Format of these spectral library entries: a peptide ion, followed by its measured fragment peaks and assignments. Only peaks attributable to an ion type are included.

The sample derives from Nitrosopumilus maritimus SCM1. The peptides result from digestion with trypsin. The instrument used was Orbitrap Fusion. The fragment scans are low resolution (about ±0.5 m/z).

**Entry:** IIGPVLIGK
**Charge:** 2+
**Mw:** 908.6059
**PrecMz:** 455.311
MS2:
129.11 / 7% y1-18, 147.08 / 5% y1, 186.20 / 2% y2-18
199.22 / 95% a2, 204.13 / 11% y2, 227.19 / 15% b2
284.25 / 3% b3, 313.75 / 7% y6^2, 317.27 / 21% y3
430.36 / 16% y4, 431.29 / 4% y4 iso1, 452.38 / 20% a5
480.37 / 22% b5, 481.39 / 7% b5 iso1, 529.43 / 4% y5
593.44 / 4% b6, 594.42 / 2% b6 iso1, 626.50 / 10% y6
627.47 / 4% y6 iso1, 683.49 / 100% y7, 684.50 / 40% y7 iso1
796.57 / 20% y8, 797.53 / 11% y8 iso1
Assignment confidence: 99%

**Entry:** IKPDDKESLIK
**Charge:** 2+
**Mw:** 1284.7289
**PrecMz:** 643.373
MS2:
129.11 / 93% y1-18, 147.11 / 6% y1, 242.22 / 19% b2
416.74 / 2% y7^2, 460.32 / 3% y4, 461.27 / 1% y4 iso1
522.82 / 59% y9^2, 586.87 / 12% y10^2, 589.38 / 2% y5
717.43 / 5% y6, 718.49 / 2% y6 iso1, 832.51 / 4% y7
833.52 / 2% y7 iso1, 947.55 / 4% y8, 948.51 / 2% y8 iso1
1044.59 / 100% y9, 1139.69 / 2% b10
Assignment confidence: 99%

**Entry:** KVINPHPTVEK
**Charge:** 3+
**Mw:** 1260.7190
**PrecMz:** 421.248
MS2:
129.12 / 100% y1-18, 147.10 / 29% y1, 211.14 / 11% b2-17
228.16 / 17% b2, 258.18 / 15% y2-18, 287.16 / 18% y5^2
323.27 / 12% b3-18, 355.76 / 15% y6^2, 375.29 / 13% y3
404.29 / 19% y7^2, 444.29 / 12% b8^2, 573.38 / 79% y5
574.34 / 29% y5 iso1, 710.41 / 12% y6, 807.49 / 28% y7
808.44 / 16% y7 iso1
Assignment confidence: 99%